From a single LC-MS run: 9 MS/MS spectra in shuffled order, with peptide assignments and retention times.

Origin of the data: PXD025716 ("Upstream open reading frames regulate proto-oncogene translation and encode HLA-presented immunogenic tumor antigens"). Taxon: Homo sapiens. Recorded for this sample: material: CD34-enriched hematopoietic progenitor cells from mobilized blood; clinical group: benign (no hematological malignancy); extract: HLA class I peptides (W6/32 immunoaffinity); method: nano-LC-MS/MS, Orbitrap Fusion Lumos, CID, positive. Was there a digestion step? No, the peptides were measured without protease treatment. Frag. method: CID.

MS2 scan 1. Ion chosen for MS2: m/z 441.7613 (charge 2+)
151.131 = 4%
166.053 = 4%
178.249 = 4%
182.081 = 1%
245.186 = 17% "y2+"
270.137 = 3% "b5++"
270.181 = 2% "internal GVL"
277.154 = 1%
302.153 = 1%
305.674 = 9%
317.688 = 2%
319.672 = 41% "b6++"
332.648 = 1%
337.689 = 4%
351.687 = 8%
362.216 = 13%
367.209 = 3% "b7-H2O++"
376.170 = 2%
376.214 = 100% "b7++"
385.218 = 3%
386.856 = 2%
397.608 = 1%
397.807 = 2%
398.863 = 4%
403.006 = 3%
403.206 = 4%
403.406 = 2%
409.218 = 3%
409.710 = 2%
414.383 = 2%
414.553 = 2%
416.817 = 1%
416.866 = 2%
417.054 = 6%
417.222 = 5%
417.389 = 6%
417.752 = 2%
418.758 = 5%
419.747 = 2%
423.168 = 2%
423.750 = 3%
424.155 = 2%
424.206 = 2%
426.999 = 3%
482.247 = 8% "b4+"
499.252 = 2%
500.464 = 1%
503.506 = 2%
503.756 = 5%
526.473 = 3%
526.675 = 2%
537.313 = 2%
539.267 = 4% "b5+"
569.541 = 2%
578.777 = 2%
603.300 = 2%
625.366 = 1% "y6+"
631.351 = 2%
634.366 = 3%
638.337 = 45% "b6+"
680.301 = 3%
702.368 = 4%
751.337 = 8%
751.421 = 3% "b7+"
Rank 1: TRSHGVLL
Confidence: strong
RT (min): 20.3

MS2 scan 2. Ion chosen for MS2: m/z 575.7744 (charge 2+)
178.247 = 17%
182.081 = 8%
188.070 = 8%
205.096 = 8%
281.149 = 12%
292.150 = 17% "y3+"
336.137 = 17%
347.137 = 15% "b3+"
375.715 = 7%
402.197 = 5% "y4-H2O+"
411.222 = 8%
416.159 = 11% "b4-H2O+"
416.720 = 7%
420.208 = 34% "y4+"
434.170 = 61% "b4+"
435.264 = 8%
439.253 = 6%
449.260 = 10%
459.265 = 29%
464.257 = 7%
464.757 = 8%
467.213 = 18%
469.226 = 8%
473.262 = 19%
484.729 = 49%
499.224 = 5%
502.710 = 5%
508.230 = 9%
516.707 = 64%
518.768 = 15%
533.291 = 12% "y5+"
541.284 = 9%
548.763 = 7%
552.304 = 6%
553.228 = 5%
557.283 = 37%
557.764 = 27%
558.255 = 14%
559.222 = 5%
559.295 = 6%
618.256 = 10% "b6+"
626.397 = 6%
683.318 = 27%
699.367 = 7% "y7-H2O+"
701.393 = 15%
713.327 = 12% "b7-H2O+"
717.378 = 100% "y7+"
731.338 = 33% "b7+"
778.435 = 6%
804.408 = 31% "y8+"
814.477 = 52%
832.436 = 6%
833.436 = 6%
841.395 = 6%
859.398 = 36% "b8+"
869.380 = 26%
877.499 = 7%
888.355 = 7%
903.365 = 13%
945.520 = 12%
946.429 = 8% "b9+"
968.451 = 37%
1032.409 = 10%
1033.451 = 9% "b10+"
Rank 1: SMQSPSLQSSV
Confidence: very strong
Probable co-eluting peptide: M[+15.9949]PPQNVGEVY/2 at m/z 575.27, with y1+ 182.081, y2+ 281.149, y4+ 467.213, b6+ 683.318, b8+ 869.380, b9+ 968.451
RT (min): 46.3

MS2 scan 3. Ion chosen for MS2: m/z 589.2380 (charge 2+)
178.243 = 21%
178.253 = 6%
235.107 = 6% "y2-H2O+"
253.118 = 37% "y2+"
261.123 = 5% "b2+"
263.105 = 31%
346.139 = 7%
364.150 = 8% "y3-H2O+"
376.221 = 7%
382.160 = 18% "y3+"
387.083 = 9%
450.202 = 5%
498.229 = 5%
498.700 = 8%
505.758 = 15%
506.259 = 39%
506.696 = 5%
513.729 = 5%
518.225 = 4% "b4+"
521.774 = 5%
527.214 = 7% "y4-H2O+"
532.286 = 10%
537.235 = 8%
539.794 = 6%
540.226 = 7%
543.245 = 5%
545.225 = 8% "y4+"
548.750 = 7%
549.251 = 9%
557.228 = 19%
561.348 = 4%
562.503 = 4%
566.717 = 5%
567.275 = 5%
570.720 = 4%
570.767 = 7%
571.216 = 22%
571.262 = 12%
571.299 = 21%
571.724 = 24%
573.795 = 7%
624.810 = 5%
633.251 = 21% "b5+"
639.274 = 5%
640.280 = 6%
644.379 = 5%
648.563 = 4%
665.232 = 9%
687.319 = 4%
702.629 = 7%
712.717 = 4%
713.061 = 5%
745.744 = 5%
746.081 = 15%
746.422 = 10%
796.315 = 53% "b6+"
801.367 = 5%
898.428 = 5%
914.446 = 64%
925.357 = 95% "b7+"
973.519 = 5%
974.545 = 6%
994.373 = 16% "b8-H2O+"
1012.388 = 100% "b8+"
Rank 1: YPQEDYESF
Confidence: very strong
RT (min): 54.0

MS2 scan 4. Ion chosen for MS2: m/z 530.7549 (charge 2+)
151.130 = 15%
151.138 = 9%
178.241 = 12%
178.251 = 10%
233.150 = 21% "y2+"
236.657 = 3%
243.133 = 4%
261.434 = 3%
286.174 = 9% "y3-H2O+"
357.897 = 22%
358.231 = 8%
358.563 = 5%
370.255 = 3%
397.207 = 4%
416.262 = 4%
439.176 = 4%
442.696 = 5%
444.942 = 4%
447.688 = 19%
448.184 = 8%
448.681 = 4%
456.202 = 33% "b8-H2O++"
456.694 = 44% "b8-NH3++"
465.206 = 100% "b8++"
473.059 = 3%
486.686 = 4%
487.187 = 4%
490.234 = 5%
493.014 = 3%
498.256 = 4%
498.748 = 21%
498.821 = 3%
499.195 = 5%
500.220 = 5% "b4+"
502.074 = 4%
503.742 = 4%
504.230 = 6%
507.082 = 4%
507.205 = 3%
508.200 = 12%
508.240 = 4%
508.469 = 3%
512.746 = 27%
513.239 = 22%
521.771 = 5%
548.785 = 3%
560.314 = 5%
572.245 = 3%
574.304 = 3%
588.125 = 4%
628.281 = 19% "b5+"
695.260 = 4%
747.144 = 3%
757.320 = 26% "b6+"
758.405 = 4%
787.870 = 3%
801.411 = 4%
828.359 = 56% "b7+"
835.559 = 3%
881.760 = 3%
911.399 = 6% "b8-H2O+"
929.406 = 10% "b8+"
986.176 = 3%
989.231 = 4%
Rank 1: NRNDQEATL
Confidence: very strong
RT (min): 17.6

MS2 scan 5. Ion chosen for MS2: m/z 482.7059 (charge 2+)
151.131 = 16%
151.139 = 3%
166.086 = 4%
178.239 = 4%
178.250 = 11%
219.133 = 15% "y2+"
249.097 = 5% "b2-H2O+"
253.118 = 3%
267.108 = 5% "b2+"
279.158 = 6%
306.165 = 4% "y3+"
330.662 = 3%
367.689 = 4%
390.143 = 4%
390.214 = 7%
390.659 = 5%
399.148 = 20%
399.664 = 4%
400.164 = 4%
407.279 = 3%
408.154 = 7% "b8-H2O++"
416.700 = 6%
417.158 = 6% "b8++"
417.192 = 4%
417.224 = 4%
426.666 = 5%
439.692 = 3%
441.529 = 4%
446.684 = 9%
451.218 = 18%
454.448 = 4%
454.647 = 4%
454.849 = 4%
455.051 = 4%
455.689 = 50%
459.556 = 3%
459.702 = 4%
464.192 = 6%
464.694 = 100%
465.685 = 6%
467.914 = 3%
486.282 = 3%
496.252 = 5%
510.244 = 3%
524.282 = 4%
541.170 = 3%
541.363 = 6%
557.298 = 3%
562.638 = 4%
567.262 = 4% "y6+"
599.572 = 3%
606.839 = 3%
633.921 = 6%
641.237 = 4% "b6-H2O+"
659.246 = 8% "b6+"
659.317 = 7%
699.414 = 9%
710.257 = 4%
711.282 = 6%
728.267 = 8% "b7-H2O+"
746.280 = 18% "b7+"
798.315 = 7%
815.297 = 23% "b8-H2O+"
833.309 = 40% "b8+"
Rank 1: EHMSSSSSL
Confidence: very strong
RT (min): 17.8

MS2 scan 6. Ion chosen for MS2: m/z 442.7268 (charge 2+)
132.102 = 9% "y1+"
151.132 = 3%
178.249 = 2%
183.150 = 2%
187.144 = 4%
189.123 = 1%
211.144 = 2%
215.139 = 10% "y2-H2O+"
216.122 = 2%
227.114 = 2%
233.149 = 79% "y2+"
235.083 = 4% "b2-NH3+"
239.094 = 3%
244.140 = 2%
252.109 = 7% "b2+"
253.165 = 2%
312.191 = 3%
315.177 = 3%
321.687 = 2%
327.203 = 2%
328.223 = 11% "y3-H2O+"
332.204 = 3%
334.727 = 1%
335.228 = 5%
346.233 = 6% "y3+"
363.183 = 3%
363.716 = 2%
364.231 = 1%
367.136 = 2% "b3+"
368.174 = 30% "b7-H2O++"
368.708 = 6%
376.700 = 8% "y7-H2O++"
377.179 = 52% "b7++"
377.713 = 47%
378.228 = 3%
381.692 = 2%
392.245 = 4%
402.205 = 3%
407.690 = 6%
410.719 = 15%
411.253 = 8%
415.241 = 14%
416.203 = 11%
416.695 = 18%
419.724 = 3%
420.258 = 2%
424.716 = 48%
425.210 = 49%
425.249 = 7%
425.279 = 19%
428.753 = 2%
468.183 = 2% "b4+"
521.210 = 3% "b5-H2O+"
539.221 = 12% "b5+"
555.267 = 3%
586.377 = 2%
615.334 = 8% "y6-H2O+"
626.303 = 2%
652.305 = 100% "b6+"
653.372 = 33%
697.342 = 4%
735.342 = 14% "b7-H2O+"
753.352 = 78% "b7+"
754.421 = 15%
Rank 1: NHDTALTL
Confidence: very strong
RT (min): 34.5

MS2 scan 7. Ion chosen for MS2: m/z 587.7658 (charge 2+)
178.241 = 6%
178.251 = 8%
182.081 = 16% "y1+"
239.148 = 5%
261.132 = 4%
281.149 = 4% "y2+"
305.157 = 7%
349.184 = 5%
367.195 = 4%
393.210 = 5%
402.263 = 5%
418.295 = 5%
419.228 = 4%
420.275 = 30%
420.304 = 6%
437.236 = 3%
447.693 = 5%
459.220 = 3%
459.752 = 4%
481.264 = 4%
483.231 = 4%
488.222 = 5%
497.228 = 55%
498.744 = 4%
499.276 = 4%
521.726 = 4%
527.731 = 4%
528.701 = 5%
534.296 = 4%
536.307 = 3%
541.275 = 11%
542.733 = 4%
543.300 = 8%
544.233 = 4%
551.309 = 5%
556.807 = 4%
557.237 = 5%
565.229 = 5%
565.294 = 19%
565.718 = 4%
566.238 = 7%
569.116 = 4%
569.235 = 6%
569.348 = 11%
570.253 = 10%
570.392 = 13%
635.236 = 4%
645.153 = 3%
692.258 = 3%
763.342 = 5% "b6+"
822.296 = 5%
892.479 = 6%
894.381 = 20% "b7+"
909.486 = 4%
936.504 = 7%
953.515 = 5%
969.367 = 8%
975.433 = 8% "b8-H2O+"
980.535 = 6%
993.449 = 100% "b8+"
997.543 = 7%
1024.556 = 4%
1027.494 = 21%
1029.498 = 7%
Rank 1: EPFNFQMVY
Confidence: very strong
RT (min): 83.0

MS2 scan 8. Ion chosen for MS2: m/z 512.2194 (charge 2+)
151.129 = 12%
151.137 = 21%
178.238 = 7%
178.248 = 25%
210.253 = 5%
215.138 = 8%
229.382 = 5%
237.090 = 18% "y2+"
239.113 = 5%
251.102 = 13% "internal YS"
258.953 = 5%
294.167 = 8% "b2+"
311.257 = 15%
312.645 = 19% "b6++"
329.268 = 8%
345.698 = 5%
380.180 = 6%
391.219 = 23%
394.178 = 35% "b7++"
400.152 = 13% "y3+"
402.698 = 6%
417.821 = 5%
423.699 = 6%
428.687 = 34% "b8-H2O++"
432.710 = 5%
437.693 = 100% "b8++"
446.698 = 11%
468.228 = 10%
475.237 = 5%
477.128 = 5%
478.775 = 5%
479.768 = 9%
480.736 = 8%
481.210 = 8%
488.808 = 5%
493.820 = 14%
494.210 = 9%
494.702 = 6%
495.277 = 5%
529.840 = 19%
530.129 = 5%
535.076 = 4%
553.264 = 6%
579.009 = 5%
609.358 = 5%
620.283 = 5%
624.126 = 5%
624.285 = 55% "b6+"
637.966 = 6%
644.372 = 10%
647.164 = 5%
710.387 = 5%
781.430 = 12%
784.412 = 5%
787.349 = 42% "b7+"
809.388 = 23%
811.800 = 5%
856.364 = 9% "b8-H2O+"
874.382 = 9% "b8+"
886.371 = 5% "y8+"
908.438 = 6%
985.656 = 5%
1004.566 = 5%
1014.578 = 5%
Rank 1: HRGSADYSM
Confidence: very strong
RT (min): 15.3

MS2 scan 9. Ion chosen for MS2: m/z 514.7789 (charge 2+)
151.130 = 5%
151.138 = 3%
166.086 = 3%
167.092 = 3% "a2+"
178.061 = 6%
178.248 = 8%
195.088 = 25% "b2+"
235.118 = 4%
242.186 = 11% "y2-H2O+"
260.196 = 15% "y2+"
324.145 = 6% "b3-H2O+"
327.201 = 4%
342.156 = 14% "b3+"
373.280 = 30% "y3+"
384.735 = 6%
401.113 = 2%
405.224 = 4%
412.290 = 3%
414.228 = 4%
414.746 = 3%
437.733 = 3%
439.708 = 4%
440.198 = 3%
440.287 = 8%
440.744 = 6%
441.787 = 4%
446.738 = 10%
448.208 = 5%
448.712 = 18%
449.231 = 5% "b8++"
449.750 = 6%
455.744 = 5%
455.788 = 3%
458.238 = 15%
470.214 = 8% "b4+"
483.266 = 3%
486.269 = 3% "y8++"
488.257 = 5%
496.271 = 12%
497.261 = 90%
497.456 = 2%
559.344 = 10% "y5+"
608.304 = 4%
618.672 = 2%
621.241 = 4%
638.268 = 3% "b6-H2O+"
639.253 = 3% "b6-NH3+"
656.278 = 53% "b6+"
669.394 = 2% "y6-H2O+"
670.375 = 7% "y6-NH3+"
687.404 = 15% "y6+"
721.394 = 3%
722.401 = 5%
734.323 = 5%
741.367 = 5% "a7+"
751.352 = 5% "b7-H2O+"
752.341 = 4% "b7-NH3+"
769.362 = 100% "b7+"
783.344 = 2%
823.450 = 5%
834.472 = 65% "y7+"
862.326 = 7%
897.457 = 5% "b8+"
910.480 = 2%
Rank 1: GHFQGEIKL
Confidence: very strong
RT (min): 35.6